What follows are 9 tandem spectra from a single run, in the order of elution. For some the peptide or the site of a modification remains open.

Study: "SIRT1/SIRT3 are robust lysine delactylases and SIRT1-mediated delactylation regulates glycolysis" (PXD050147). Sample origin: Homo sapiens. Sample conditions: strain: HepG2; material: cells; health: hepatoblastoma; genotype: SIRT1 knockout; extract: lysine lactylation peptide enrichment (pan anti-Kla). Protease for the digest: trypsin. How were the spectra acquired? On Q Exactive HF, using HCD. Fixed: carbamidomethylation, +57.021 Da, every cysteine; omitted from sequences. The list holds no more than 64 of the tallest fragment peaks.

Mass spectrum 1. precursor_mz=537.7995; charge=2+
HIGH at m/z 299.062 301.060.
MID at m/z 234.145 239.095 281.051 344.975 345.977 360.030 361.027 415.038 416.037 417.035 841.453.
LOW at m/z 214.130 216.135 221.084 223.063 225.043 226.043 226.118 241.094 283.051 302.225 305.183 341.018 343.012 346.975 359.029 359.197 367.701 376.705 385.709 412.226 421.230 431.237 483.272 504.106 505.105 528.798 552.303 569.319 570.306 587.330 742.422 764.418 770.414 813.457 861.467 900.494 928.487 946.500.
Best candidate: GRPTASK[+72.0211]ASK (confidence 0.90)
Calculated monoisotopic mass: 1073.5829 Da; Bond coverage: 8 of 9; Neutral mass: 1073.584 Da; Residues whose order the peaks leave open: G1-R2
What each peak is: y2+ 234.145, b8+ 841.453, a8+ 813.457, b7+ 770.414, b2+ 214.130, y8+ 861.467, p-H2O++ 528.798, b9+ 928.487, y3+ 305.183, a9+ 900.494, a7+ 742.422, y8++ 431.237, y2-H2O+ 216.135, b8++ 421.230, b6+ 570.306, b7-H2O++ 376.705, b7++ 385.709, b5+ 483.272, y7+ 764.418, b4+ 412.226

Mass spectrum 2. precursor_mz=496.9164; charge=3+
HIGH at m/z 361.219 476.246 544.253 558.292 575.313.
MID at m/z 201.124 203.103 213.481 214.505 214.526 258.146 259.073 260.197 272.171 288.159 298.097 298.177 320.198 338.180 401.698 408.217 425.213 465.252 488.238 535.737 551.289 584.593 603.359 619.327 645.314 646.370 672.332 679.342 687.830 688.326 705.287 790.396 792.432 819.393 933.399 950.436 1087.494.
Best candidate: LSK[+72.0211]HCSQVDSVR selected as M+1 (confidence 0.90)
Calculated monoisotopic mass: 1486.7198 Da; Bond coverage: 8 of 11; Neutral mass: 1487.727 Da (M+1 peak); Residues whose order the peaks leave open: S6-Q7, S10-R12
What each peak is: y4+ 476.246, y3+ 361.219, y5-NH3+ 558.292, y9++ 544.253, y5+ 575.313, y8+ 950.436, int SK[+72.0211]H 425.213, y9+ 1087.494, y11++ M+1 688.326, y11++ 687.830, int HC 298.097, y9-NH3++ 535.737, y7+ 790.396, b2+ 201.124, int K[+72.0211]H 338.180, y8-NH3+ 933.399, y5++ 288.159

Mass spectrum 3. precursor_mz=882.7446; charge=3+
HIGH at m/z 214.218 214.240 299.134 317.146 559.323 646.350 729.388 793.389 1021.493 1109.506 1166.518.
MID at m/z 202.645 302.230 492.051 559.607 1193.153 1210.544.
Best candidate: STQIENQHQGAQDTSDLM[+15.9949]SPSK[+72.0211]R (confidence 0.40)
Neutral mass: 2645.212 Da
What each peak is: y5+ 646.350, y4+ 559.323, y6-CH4SO+ 729.388, b3-H2O+ 299.134, y6+ 793.389, b3+ 317.146, y8+ 1021.493

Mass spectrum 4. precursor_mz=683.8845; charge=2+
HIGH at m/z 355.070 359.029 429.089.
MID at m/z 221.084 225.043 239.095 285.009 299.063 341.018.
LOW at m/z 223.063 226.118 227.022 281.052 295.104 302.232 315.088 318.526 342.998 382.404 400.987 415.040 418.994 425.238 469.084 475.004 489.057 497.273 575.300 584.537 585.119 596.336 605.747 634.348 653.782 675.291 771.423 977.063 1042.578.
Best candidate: VPQAK[+72.0211]PVAVEEK (confidence 0.25); VPQAKPVAVEEK[+72.0211] (confidence 0.10)
Localization is not certain.
Neutral mass: 1365.754 Da
What each peak is, taking the likeliest candidate: y11++ 634.348, y7+ 771.423, y9+ 1042.578, y5+ 575.300, b5+ 596.336

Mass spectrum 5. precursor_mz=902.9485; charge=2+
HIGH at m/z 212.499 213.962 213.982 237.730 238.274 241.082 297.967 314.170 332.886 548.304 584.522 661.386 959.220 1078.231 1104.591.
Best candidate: ALEEEEGGTEVLSK[+72.0211]NK (confidence 0.40)
Neutral mass: 1803.882 Da
What each peak is: y4+ 548.304, y5+ 661.386, y10+ 1104.591, b3+ 314.170

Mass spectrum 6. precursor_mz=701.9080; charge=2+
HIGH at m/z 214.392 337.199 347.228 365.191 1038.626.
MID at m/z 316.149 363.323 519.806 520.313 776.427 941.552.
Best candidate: GLGHPPSSPLLK[+72.0211]K (confidence 0.35)
Neutral mass: 1401.801 Da
What each peak is: a4+ 337.199, y9+ 1038.626, b4+ 365.191, y2+ 347.228, y9++ M+1 520.313, y8+ 941.552, y9++ 519.806

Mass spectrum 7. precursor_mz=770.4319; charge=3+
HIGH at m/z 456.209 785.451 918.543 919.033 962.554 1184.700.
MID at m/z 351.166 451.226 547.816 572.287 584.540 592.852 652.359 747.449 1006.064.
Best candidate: TPTSSPASSPLVAK[+72.0211]KPLTTTPR (confidence 0.25); TPTSSPASSPLVAKK[+72.0211]PLTTTPR (confidence 0.10)
Localization is not certain.
Neutral mass: 2308.274 Da
What each peak is, taking the likeliest candidate: y7+ 785.451, y10+ 1184.700, b5-H2O+ 456.209, y13++ 747.449, y10++ 592.852

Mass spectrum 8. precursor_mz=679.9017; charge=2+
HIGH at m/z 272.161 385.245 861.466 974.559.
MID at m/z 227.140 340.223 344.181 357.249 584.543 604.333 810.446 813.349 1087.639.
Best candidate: TGLIIGK[+72.0211]GGETIK (confidence 0.40)
Neutral mass: 1357.789 Da
What each peak is: b3+ 272.161, y8+ 861.466, y9+ 974.559, b4+ 385.245, y6+ 604.333, a4+ 357.249, y10+ 1087.639, int ETI 344.181

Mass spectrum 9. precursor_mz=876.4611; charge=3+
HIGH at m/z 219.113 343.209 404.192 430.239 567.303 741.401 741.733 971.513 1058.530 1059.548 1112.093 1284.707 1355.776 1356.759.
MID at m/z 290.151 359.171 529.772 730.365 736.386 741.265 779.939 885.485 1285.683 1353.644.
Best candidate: FAANPNQNK[+72.0211]NVALLSQLYHSPAR selected as M+2 (confidence 0.25); FAANPNQNK[+72.0211]N[+0.9840]VALLSQLYHSPAR selected as M+1 (confidence 0.15)
The 1 Da shift has two readings: isotope or deamidation.
Neutral mass: 2626.361 Da (M+2 peak)
What each peak is, taking the likeliest candidate: b2+ 219.113, y4+ 430.239, y3+ 343.209, y9+ 1058.530, y5+ 567.303, y11+ 1284.707, b4+ 404.192, y8+ 971.513, b3+ 290.151, y6+ 730.365, y9++ 529.772